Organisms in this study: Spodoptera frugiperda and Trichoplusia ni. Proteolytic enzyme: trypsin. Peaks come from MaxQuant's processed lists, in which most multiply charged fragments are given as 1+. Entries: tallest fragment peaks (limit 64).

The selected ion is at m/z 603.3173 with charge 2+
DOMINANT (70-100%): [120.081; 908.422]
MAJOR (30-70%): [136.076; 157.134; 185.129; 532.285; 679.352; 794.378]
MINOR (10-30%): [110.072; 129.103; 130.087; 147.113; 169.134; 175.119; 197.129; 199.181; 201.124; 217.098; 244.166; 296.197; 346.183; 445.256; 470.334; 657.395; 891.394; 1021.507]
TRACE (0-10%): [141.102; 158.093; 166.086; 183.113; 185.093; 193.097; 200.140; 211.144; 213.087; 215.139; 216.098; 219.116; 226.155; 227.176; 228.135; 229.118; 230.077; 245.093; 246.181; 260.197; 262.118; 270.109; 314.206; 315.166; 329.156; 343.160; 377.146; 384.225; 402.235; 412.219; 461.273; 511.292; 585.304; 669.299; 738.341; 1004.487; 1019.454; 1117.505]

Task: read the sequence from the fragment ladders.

Given a precursor m/z of 603.3173 and a charge of 2+, the neutral mass equals 1204.620 Da.

y series read C-terminus first; origin at water plus a proton (19.018):
y1 175.119: +156.101 = R
y3 346.183: +171.064 = a gap, perhaps G + N
y4 445.256: +99.073 = V
y5 532.285: +87.029 = S
y6 679.352: +147.067 = F
y7 794.378: +115.026 = D
y8 908.422: +114.044 = N
y9 1021.507: +113.085 = L/I
From the last y ion to the intact peptide (MH+): 184.12 = a gap, perhaps A + L/I

Reading, N- to C-terminus: <gap 184.12>LNDFSV<gap 171.064>R (unresolved stretches are given as masses). L stands for leucine or isoleucine, which have the same mass.

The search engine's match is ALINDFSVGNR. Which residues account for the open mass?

- AL: calculated 184.121, observed 184.12
- GN: calculated 171.064, observed 171.064
The whole peptide comes to 1204.620 Da, against 1204.620 measured.

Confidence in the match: 99%
Peak annotations:
m/z 120.081: Imm-F
m/z 157.134: a2
m/z 158.093: y1-NH3
m/z 175.119: y1
m/z 185.129: b2
m/z 199.181: internal-LI-CO
m/z 200.140: internal-IN-CO
m/z 227.176: internal-LI
m/z 228.135: internal-IN
m/z 230.077: internal-ND
m/z 329.156: y3-NH3
m/z 343.160: internal-IND
m/z 346.183: y3
m/z 377.146: internal-NDF
m/z 445.256: y4
m/z 532.285: y5
m/z 679.352: y6
m/z 794.378: y7
m/z 891.394: y8-NH3
m/z 908.422: y8
m/z 1004.487: y9-NH3
m/z 1021.507: y9